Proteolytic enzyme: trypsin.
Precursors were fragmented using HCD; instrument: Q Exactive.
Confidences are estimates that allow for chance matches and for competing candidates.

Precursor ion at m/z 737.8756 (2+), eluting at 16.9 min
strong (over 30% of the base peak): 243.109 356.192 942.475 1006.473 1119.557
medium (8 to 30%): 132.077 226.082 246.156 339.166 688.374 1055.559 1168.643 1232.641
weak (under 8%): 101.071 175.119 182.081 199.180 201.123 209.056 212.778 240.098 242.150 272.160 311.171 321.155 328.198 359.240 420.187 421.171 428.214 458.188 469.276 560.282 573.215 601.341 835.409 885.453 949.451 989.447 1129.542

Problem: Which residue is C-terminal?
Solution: R = arginine.

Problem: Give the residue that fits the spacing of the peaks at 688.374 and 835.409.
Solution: Gap of 147.035 observed, consistent with residue mass 147.035 for methionine (M) with oxidation.

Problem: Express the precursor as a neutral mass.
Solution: 1473.737 Da = 2 × (m/z − 1.00728).

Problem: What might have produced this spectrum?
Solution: NQIIGNM[+15.9949]SNQIAR
P(correct): 99%
Other contenders: none in contention

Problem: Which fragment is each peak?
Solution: Imm-Q = 101.07, y1 = 175.12, b2-NH3 = 226.08, internal-QI = 242.15, b2 = 243.11, y2 = 246.16, a3 = 328.20, b3-NH3 = 339.17, b3 = 356.19, y3 = 359.24, b4 = 469.28, y10 2+ = 560.28, y5 = 601.34, y6 = 688.37, y7 = 835.41, y8-CH4SO = 885.45, y9-CH4SO = 942.48, y8 = 949.45, y9-NH3 = 989.45, y9 = 1006.47, y10-CH4SO = 1055.56, y10 = 1119.56, y11-CH4SO = 1168.64, y11 = 1232.64

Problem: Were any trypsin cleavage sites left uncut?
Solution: None.

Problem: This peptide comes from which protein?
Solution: IcmG protein (icmG, Q6QG00), residues 167 to 179 (shared; other genes: 3).